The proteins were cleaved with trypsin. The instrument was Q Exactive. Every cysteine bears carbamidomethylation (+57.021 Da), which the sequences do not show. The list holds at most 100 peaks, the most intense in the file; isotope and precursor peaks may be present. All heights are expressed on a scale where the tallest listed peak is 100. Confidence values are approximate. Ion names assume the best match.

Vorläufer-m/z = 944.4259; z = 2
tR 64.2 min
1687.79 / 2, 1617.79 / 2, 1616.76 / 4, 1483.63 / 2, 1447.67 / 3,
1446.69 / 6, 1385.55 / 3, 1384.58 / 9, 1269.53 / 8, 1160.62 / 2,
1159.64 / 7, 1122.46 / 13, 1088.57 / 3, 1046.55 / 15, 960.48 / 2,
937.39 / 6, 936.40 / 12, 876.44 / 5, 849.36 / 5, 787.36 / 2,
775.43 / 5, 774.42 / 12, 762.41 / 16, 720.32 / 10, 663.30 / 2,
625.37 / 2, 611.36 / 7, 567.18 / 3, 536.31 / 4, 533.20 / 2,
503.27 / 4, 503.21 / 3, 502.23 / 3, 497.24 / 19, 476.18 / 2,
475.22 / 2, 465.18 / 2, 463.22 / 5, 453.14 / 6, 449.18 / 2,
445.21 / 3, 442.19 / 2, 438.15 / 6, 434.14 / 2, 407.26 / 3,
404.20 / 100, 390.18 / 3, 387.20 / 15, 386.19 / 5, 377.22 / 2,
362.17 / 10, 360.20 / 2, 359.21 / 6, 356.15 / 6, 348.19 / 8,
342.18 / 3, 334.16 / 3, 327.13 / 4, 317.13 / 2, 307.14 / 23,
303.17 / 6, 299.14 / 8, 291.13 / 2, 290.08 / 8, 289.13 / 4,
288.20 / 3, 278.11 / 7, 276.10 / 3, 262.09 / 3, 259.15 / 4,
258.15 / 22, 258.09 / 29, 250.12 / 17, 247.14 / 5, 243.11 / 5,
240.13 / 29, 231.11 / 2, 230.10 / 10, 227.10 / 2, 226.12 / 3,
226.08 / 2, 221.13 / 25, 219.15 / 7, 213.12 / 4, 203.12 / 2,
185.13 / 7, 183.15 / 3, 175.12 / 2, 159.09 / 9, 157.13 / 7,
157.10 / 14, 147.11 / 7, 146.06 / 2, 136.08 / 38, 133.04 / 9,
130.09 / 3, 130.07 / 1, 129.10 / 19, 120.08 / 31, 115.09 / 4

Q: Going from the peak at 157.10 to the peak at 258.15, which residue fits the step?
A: The residue matching the gap of 101.05 is threonine (T), residue mass 101.05.

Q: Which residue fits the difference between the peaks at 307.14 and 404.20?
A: Difference 97.06, in line with proline (P) (residue mass 97.05).

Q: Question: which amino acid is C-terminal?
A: It is lysine (K).

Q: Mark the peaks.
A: y1 +K 147.11 | y2 +C 307.14 | y3 +P 404.20 | y4 +V 503.27 | y5 +C 663.30 | y6 +G 720.32 | y7 +E 849.36 | y8 +S 936.40 | y9 +W 1122.46 | y10 +F 1269.53 | y11 +D 1384.58 | y12 +V 1483.63 | b2 +GV 157.10 | b3 +T 258.15 | y1-NH3 130.09 | y2-H2O 289.13 | y3-H2O 386.19 | b3-H2O 240.13 | b4-H2O 387.20 | a2 129.10 | int. FV-CO 219.15 | int. PC-CO 230.10 | int. FV 247.14 | int. PC 258.09 | int. GCV 317.13 | int. FW 334.16 | int. VTF 348.19 | int. FVD 362.17 | int. SEGC 434.14 | int. DFW 449.18 | int. TFVD 463.22 | imm. F 120.08 | imm. C(cam) 133.04 | imm. W 159.09 | b3 M+1 259.15

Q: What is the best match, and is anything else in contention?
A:
  GVTFVDFWSEGCVPCK (99%)

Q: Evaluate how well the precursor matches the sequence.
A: The calculated m/z comes out at 944.4238, for an error of +2.2 ppm.

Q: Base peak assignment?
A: The identity of the m/z 404.20 peak is y3: the last 3 residues (PCK), charge 1+.

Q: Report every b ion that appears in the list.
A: b2 and b3.